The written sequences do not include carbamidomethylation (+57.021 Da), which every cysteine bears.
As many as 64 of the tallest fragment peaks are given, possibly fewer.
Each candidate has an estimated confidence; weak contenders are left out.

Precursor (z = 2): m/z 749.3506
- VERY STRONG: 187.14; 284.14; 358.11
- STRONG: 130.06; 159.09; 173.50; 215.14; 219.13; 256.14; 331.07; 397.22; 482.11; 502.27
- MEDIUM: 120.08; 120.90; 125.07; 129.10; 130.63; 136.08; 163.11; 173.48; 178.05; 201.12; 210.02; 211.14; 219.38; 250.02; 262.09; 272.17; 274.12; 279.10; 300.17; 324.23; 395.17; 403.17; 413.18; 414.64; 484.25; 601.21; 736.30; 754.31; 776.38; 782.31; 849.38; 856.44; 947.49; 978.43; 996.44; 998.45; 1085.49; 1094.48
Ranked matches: {"TLYDTCIEPWLS": "90%"}
Formula: C68H100N14O22S | Error: +0.6 ppm | Intensity explained: 35% | Cleavages seen: 4 of 11 | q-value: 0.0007 | Observed mass: 1496.687 Da
Matched peaks:
136.08 → immonium Y
159.09 → immonium W
187.14 → a2
201.12 → y2-H2O
215.14 → b2
219.13 → y2
395.17 → int. EPW-H2O
397.22 → int. PWL
403.17 → int. CIE
413.18 → int. EPW
484.25 → y4-H2O
502.27 → y4
736.30 → b6-H2O
754.31 → b6
849.38 → b7-H2O
978.43 → b8-H2O
996.44 → b8

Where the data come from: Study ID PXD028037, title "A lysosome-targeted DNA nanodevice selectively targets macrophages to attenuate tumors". Sample: Mus musculus. Cells lysed in 4% sodium deoxycholate, reduced with DTT, alkylated with iodoacetamide, trypsin digested overnight, SDC removed by TFA precipitation, desalted on Oasis HLB µElution plate; LC-MS/MS on Orbitrap Fusion Lumos. The digesting enzyme was trypsin. Instrument = Orbitrap Fusion Lumos; fragmentation = HCD.